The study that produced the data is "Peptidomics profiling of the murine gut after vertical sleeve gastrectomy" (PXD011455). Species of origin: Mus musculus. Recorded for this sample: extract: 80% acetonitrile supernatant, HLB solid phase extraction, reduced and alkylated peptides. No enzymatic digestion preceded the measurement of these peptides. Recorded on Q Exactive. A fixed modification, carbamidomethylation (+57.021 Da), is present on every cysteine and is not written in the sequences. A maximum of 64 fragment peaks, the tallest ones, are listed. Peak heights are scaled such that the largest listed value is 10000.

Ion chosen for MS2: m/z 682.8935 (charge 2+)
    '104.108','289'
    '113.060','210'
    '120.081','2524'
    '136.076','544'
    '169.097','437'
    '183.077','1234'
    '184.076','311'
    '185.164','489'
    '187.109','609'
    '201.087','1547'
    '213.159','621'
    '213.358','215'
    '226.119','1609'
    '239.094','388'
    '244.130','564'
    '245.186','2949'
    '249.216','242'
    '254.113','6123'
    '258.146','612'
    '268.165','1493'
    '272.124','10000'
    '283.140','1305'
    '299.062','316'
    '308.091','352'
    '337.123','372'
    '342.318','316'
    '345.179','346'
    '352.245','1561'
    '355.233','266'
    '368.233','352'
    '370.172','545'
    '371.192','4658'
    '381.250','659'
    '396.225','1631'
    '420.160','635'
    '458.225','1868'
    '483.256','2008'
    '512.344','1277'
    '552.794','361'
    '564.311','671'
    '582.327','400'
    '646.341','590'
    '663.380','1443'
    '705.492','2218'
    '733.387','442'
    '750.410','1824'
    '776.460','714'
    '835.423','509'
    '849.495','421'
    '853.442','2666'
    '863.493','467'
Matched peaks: 245.19 is y2, 512.34 is y5, 201.09 is b2, 272.12 is b3, 371.19 is b4, 458.23 is b5, 853.44 is b9, 183.08 is b2-H2O, 254.11 is b3-H2O, 835.42 is b9-H2O, 244.13 is a3, 169.10 is int PA, 185.16 is int VL-CO, 187.11 is int VS, 213.16 is int VL, 258.15 is int SAV, 268.17 is int PAV, 283.14 is int PAN, 345.18 is int SAVS, 370.17 is int SPAN, 381.25 is int LPAV, 396.23 is int PANL, 564.31 is int PANLPA
First choice: [Acetyl]-ASAVSPANLPAVLL [90%]
Mods: acetylation on the N-terminus
Calculated monoisotopic mass: 1363.7711 Da
Bonds covered: 6 of 13
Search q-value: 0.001
Neutral mass: 1363.772 Da
Residues the ladder does not order: A1-S2, P6-L9, P10-V12